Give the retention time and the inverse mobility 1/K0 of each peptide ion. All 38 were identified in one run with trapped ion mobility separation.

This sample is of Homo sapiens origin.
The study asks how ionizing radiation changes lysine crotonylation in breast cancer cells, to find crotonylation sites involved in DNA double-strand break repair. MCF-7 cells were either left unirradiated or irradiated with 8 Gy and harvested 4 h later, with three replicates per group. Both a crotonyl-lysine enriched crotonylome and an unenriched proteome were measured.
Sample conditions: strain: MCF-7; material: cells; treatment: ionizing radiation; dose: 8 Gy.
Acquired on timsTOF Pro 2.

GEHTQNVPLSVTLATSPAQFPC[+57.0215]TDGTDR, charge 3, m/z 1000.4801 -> 1/K0 1.047, RT 52.1 min
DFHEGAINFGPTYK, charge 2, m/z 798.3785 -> 1/K0 1.048, RT 36.7 min
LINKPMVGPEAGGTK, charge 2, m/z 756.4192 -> 1/K0 1.039, RT 12.6 min
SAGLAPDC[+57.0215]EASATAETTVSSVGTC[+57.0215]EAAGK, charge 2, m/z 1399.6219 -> 1/K0 1.338, RT 39.1 min
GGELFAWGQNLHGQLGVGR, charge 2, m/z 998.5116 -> 1/K0 1.261, RT 54.4 min
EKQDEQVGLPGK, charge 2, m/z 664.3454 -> 1/K0 0.927, RT 7.5 min
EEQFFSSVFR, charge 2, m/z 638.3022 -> 1/K0 0.932, RT 53.4 min
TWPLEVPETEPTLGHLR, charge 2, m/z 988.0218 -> 1/K0 1.198, RT 57.9 min
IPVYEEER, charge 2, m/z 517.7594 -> 1/K0 0.890, RT 31.0 min
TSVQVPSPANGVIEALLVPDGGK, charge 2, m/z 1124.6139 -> 1/K0 1.255, RT 79.5 min
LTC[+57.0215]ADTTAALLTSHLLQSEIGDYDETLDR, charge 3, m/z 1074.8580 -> 1/K0 1.106, RT 79.5 min
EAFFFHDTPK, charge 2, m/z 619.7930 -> 1/K0 0.927, RT 27.7 min
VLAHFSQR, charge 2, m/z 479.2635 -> 1/K0 0.828, RT 7.2 min
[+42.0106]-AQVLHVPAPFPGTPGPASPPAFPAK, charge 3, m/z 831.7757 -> 1/K0 0.956, RT 73.5 min
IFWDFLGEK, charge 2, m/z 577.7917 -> 1/K0 0.892, RT 71.1 min
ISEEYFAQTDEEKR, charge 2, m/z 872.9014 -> 1/K0 1.118, RT 16.7 min
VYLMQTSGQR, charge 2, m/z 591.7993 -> 1/K0 0.900, RT 14.7 min
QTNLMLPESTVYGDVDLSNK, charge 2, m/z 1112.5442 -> 1/K0 1.248, RT 59.8 min
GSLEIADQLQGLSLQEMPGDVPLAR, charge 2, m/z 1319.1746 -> 1/K0 1.345, RT 79.1 min
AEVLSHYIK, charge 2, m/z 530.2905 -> 1/K0 0.891, RT 15.0 min
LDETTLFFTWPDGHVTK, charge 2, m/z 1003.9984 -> 1/K0 1.197, RT 67.6 min
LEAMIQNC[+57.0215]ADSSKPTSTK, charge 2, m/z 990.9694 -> 1/K0 1.191, RT 12.6 min
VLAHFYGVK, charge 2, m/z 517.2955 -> 1/K0 0.880, RT 16.8 min
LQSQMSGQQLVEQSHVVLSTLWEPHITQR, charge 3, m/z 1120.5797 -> 1/K0 1.190, RT 71.1 min
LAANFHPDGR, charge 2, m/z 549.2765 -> 1/K0 0.887, RT 8.7 min
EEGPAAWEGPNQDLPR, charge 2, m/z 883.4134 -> 1/K0 1.085, RT 34.6 min
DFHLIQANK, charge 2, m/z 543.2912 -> 1/K0 0.876, RT 19.8 min
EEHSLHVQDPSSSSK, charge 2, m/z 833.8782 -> 1/K0 1.045, RT 5.7 min
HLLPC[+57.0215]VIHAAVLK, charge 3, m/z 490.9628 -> 1/K0 0.820, RT 34.8 min
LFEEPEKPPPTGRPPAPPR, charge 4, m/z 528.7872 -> 1/K0 0.883, RT 20.6 min
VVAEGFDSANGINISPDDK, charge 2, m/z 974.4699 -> 1/K0 1.131, RT 41.9 min
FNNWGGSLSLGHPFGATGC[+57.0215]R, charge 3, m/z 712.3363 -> 1/K0 0.957, RT 48.3 min
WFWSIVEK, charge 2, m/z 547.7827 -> 1/K0 0.869, RT 63.7 min
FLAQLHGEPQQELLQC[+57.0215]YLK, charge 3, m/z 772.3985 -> 1/K0 0.934, RT 58.4 min
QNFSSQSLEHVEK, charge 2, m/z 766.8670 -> 1/K0 1.062, RT 12.6 min
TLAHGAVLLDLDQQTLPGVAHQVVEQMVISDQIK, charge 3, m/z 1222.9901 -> 1/K0 1.200, RT 80.6 min
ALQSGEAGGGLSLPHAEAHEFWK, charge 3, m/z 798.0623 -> 1/K0 1.031, RT 41.5 min
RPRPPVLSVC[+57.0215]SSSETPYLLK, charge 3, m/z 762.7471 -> 1/K0 0.953, RT 37.4 min